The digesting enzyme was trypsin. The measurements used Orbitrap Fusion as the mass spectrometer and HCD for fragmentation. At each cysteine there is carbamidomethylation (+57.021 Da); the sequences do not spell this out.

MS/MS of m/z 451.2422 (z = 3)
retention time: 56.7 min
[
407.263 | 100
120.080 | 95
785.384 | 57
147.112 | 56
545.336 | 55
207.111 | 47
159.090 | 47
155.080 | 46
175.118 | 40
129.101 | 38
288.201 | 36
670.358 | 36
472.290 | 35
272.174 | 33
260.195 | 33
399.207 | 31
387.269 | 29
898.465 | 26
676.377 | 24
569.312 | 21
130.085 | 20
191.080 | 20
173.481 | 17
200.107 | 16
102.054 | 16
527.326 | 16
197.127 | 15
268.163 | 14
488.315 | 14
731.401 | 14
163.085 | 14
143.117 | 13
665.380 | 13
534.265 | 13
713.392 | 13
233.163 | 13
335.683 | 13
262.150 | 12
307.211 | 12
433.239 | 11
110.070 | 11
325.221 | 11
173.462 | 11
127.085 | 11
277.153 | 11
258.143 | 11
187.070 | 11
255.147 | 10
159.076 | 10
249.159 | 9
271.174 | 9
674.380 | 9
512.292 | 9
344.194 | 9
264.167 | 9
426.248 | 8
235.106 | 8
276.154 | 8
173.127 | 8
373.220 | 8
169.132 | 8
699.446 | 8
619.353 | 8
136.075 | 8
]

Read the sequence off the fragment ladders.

The precursor ion (m/z 451.2422, charge 3+) has a neutral mass of 1350.705 Da.

Beginning at water plus a proton (19.018), read the y ions from the C-terminus:
y1 175.118: +156.100 = R
y2 262.150: +87.032 = S
y3 399.207: +137.057 = H
y4 512.292: +113.085 = L/I
y5 569.312: +57.020 = G
y6 670.358: +101.046 = T
y7 785.384: +115.026 = D
y8 898.465: +113.081 = L/I
Mass difference, last y ion to MH+: 453.25 = a stretch that the mass alone does not identify

b series, N-terminal residue first, counted from a proton (1.007):
b2 155.080: +154.073 = a gap (could be G + P, in either order)
b3 268.163: +113.083 = L/I

Between the cleavages of b 268.163 and y 898.465, by the precursor mass: 186.09 = W

Together the steps give {154.073}LWLDTGLHSR, with each open stretch written as its mass. L = Leu or Ile.

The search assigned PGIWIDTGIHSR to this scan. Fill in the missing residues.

- PG: calculated 154.074, observed 154.073
Peptide mass: 1350.704 Da (calculated).

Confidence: 0.99
Assignments:
110.070 → immonium H
127.085 → a2
155.080 → b2
159.090 → immonium W
175.118 → y1
200.107 → y3++
262.150 → y2
268.163 → b3
276.154 → y5-H2O++
335.683 → y6++
399.207 → y3
512.292 → y4
534.265 → y9-NH3++
569.312 → y5
670.358 → y6
785.384 → y7
898.465 → y8